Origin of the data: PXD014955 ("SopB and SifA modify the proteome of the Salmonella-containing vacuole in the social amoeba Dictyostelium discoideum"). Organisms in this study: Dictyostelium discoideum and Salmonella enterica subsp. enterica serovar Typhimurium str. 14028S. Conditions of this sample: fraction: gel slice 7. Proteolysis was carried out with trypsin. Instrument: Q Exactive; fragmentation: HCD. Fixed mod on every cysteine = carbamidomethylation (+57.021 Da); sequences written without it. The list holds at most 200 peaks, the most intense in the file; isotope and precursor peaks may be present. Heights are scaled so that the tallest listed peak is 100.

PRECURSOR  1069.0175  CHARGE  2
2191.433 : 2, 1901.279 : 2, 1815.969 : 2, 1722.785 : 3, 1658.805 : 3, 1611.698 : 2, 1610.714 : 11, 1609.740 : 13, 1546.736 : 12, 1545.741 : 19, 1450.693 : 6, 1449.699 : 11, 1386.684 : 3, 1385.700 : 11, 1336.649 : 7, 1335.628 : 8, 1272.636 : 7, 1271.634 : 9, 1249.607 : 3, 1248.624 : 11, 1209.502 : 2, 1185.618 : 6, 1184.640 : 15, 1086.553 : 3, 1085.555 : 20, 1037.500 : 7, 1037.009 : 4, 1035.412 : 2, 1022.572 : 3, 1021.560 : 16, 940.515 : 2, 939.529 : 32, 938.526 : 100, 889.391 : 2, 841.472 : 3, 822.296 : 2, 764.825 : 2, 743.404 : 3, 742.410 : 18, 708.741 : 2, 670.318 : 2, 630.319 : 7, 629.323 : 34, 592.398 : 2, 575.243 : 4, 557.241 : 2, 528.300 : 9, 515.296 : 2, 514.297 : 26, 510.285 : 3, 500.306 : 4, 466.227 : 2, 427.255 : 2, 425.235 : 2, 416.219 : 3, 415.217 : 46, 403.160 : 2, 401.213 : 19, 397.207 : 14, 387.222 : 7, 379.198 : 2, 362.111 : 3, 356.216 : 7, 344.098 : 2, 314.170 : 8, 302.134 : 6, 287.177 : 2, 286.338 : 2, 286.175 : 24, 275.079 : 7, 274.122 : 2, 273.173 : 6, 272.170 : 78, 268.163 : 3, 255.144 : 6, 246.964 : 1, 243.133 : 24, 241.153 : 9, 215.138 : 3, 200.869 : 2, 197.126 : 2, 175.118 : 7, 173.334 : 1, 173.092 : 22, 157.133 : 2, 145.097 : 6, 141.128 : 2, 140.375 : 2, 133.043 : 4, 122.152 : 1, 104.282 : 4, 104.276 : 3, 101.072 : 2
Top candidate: TAIEICNSYM[Oxidation]PVLDIEPR
Chance of being right: 99%
Modified residues: oxidation on M10 | Calculated monoisotopic mass: 2136.0231 Da | Mass error: -1.3 ppm | Explained intensity: 77% | Bond coverage: 15 of 17 | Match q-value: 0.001 | Order not shown by the fragments: T1-A2, N7-S8
Fragment assignments: 175.118 y1, 272.170 y2, 401.213 y3, 514.297 y4, 629.323 y5, 742.410 y6, 841.472 y7, 938.526 y8, 1085.555 y9, 1248.624 y10, 1449.699 y12, 1609.740 y13, 173.092 b2, 286.175 b3, 415.217 b4, 528.300 b5, 255.144 y2-NH3, 1021.560 y9-CH4SO, 1385.700 y12-CH4SO, 1658.805 y14-CH4SO, 268.163 b3-H2O, 397.207 b4-H2O, 510.285 b5-H2O, 670.318 b6-H2O, 145.097 a2, 387.222 a4, 500.306 a5, 1037.009 precursor-CH4SO(2+), 197.126 internal-PV, 215.138 internal-IE-CO, 243.133 internal-IE, 274.122 internal-IC, 275.079 internal-CN, 314.170 internal-AIE, 356.216 internal-IEI, 362.111 internal-CNS, 403.160 internal-EIC, 425.235 internal-PVLD, 427.255 internal-AIEI, 133.043 immonium C(cam), 273.173 y2 isotope, 287.177 b3 isotope, 416.219 b4 isotope, 515.296 y4 isotope, 939.529 y8 isotope, 1022.572 y9-CH4SO isotope, 1086.553 y9 isotope, 1450.693 y12 isotope